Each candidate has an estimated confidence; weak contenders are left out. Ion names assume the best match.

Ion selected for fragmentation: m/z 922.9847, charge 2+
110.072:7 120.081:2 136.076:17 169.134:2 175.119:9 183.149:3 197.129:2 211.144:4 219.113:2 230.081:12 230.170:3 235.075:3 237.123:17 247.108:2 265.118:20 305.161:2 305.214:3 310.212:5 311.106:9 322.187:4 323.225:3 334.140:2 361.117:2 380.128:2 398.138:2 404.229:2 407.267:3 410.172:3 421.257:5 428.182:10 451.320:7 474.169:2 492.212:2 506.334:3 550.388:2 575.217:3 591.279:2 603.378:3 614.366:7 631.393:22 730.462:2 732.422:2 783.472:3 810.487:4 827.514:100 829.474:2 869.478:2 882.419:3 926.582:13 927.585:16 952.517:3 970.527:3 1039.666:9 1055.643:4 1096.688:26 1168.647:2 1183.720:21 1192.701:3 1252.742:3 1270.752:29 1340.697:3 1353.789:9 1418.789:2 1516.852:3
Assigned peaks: 175.119 y1 +R; 322.187 y2 +F; 421.257 y3 +V; 631.393 y5 +PI; 730.462 y6 +V; 827.514 y7 +P; 926.582 y8 +V; 1039.666 y9 +L; 1096.688 y10 +G; 1183.720 y11 +S; 1270.752 y12 +S; 265.118 b2 +TY; 428.182 b3 +Y; 575.217 b4 +M[+15.9949]; 305.161 y2-NH3; 404.229 y3-NH3; 614.366 y5-NH3; 810.487 y7-NH3; 1252.742 y12-H2O; 1353.789 y13-CH4SO; 1516.852 y14-CH4SO; 247.108 b2-H2O; 410.172 b3-H2O; 237.123 a2; 169.134 VP-CO internal; 183.149 PI-CO internal; 197.129 VP internal; 211.144 PI internal; 235.075 M[+15.9949]S internal; 310.212 LVP internal; 311.106 YM[+15.9949] internal; 380.128 YM[+15.9949]S-H2O internal; 398.138 YM[+15.9949]S internal; 407.267 PVPI internal; 474.169 YYM[+15.9949] internal; 506.334 PVPIV internal; 120.081 F immonium; 136.076 Y immonium
Call: TYYM[+15.9949]SSGLVPVPIVFR, 99%
PTMs: oxidation on M4
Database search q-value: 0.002
From protein: Pyruvate dehydrogenase E1 component subunit beta (PDHB, A0A9F2MZQ7)
Location: 136-151
Protein's organism: Python bivittatus
Precursor neutral mass: 1843.955 Da
Order not fixed by the main ion series: T1-Y2, P12-I13

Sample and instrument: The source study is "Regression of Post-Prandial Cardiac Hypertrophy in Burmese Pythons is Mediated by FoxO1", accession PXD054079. Organism: Python bivittatus. The sample: material: heart ventricle tissue; mixed: pooled feeding timepoints (TMT multiplex). The digestion used trypsin. The instrument in this experiment was Q Exactive HF-X. Fragments with a clear isotope pattern were recalculated as singly charged ions.